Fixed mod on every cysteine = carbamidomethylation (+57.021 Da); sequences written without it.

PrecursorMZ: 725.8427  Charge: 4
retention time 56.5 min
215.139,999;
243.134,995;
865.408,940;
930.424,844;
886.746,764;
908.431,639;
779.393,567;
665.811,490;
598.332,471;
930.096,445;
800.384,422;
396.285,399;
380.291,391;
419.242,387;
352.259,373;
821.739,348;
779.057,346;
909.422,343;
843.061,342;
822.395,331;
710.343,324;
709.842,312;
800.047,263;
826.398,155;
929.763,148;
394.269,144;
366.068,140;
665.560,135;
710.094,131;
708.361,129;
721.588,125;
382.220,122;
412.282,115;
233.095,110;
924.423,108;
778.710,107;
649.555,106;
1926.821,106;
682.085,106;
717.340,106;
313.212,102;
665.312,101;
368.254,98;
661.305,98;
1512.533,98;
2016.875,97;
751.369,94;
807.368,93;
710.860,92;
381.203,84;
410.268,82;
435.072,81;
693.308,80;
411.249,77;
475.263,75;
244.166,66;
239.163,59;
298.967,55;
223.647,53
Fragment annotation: y3 419.242, y11^2 710.860, y12^2 779.393, y19^3 800.047, y20^3 843.061, y21^3 886.746, y21^4 665.312, y22^3 929.763, b2 243.134, b22^3 909.422, a2 215.139, precursor-CH4SO^4 709.842, precursor-NH3^4 721.588, y21^4 13C 665.560, precursor-CH4SO^4 13C 710.094, precursor-CH4SO^4 13C2 710.343, y19^3 13C 800.384, y22^3 13C 930.096, y22^3 13C2 930.424
Leading candidate: LEMEM[Oxidation]EAARHEHQVMLMRQDLMR
Confidence: 0.45
Also possible: LEM[Oxidation]EMEAARHEHQVMLMRQDLMR, probability 0.35
Same sequence; the site is what is uncertain.
Protein match: Non-POU domain-containing octamer-binding protein (NONO, Q15233) | Precursor neutral mass: 2899.342 Da

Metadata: The material is from Homo sapiens. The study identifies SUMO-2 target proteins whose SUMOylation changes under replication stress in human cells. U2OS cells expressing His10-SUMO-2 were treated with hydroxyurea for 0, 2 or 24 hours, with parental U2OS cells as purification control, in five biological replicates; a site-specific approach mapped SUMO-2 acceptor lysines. Conditions of this sample: strain: U2OS; extract: His10-SUMO-2 conjugate purification (denaturing). Peptides were produced with trypsin as the protease. The technique used to fragment the peptides was HCD.